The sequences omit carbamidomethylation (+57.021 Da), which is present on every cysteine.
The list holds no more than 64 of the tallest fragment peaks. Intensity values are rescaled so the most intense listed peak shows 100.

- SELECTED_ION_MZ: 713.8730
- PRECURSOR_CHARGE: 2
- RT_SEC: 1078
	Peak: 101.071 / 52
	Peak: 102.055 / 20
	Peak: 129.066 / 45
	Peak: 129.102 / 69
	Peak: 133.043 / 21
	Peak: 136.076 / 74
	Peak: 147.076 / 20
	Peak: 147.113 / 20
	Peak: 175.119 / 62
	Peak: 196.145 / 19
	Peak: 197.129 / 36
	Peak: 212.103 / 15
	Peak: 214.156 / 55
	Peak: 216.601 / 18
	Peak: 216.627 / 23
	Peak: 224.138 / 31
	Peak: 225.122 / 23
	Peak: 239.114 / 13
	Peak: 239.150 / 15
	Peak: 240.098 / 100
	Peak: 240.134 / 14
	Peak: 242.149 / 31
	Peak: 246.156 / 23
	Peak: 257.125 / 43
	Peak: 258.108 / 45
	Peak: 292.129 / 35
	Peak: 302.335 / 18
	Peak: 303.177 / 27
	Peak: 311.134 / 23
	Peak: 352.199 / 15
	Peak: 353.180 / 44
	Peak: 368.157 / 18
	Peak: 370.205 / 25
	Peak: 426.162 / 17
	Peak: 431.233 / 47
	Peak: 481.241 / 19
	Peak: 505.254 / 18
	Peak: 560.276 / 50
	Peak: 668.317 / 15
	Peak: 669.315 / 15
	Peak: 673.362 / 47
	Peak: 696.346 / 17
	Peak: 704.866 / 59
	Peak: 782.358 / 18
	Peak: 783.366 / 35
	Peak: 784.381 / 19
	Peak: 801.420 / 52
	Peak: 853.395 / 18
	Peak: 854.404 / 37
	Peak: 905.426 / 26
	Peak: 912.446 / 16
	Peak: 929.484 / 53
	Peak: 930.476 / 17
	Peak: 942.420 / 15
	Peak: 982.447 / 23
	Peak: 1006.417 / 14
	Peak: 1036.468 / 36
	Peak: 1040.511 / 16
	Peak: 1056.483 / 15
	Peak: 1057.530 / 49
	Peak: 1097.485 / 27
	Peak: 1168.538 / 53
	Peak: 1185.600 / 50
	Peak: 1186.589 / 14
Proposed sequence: QLQQQQLEQQR [99%]
Elemental formula: C58H99N21O21
Precursor mass error: -0.7 ppm
Backbone bonds with an ion: 9 of 10
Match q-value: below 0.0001
Protein match: Axonemal p66.0 (QR46_3321, A0A132NRN7)
Position in protein: 263-273
Precursor neutral mass: 1425.731 Da
Residues whose order the peaks leave open: Q1-L2
Identified fragments:
101.071 a1
102.055 imm E
175.119 y1
214.156 a2
224.138 b2-H2O
225.122 b2-NH3
242.149 b2
257.125 int(QQ)
303.177 y2
352.199 b3-H2O
353.180 b3-NH3
370.205 b3
431.233 y3
481.241 b4-NH3
560.276 y4
673.362 y5
704.866 precursor-H2O 2+
784.381 y6-NH3
801.420 y6
912.446 y7-NH3
929.484 y7
1040.511 y8-NH3
1057.530 y8
1185.600 y9
Probable co-eluting peptide: EQADQANYCVAR (2+), giving y2 246.156, b2 258.108, y4 505.254, y5 668.317, y6 782.358, y7 853.395

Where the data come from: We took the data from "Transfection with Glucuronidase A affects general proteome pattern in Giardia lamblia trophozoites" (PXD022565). Sample origin: Giardia duodenalis assemblage B. Proteolysis: trypsin. The spectra come from Q Exactive HF, and fragmentation was by HCD.